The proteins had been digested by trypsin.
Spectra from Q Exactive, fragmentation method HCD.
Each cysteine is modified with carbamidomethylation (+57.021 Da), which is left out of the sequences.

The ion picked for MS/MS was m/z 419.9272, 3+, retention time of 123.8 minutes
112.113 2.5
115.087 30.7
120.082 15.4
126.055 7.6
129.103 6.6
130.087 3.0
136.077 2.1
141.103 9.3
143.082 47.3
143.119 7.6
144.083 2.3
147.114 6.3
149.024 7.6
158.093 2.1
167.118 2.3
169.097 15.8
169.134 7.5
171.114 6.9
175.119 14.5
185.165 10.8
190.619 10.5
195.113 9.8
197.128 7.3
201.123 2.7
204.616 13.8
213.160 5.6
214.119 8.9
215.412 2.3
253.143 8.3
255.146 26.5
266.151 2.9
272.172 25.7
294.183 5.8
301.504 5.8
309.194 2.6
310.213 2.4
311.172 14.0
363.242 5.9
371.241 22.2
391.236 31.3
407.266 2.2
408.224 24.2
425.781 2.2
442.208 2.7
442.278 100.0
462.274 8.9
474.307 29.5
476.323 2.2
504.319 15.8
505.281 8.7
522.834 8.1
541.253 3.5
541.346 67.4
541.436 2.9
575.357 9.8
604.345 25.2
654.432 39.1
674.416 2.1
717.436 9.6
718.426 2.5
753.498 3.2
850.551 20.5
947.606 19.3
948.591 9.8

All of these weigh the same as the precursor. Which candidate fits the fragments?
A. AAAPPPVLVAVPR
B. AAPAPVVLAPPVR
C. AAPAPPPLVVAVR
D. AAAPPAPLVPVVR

Result: A, AAAPPPVLVAVPR. Matched b and y ion counts: 19 for A, 9 for B, 10 for C and 10 for D.

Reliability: 0.99
Peaks accounted for: [(115.087, "a2"), (141.103, "internal AP-CO"), (143.082, "b2"), (143.119, "internal VA-CO"), (158.093, "y1-NH3"), (167.118, "internal PP-CO"), (169.097, "internal AP"), (169.134, "internal PV-CO"), (171.114, "internal VA"), (175.119, "y1"), (185.165, "internal VL-CO"), (195.113, "internal PP"), (197.128, "internal PV"), (213.160, "internal VL"), (214.119, "b3"), (255.146, "y2-NH3"), (266.151, "internal APP"), (272.172, "y2"), (294.183, "internal PPV"), (310.213, "internal PVL"), (311.172, "b4"), (371.241, "y3"), (391.236, "internal PPPV"), (407.266, "internal PPVL"), (408.224, "b5"), (425.781, "y8^2"), (442.278, "y4"), (474.307, "y9^2"), (504.319, "internal PPPVL"), (505.281, "b6"), (522.834, "y10^2"), (541.346, "y5"), (604.345, "b7"), (654.432, "y6"), (717.436, "b8"), (753.498, "y7"), (850.551, "y8"), (947.606, "y9")]